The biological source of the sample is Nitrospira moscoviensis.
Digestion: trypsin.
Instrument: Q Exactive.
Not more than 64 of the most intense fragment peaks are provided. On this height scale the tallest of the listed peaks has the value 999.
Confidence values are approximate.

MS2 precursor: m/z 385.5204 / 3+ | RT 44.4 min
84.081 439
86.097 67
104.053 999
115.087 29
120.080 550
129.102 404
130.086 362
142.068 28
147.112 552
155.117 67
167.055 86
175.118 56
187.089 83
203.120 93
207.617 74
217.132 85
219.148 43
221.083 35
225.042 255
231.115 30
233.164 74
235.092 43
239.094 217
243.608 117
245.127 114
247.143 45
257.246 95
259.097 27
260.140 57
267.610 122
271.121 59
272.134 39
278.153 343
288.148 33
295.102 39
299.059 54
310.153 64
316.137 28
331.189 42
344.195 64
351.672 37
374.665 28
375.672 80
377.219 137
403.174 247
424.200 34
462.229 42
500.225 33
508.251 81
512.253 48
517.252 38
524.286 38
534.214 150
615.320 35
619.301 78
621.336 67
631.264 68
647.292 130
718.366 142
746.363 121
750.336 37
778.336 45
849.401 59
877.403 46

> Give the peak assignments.
Imm-M (104.053), y1+ (147.112), Imm-F (120.080), Imm-K-NH3 (84.081), y1-H2O+ (129.102), y1-NH3+ (130.086), y2+ (278.153), int MRD (403.174), b4+ (534.214), y6-H2O+ (718.366), y3+ (377.219), b4++ (267.610), int PF (245.127), int VM-CO (203.120), int PF-CO (217.132), b5+ (631.264), y5+ (621.336), int PFV (344.195), a7+ (849.401), y2-H2O+ (260.140), y8++ (512.253), b7+ (877.403), int FV (247.143), b6+ (778.336), int FV-CO (219.148), a2+ (235.092), int RD (272.134), y4+ (524.286), a6+ (750.336), int MR (288.148), int MRDP (500.225), int VM (231.115), b5++ (316.137), b4-NH3++ (259.097)

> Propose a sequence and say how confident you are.
MMRDPFVMK [98%]

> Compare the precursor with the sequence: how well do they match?
The error is -4.5 ppm, given a calculated m/z of 385.5222.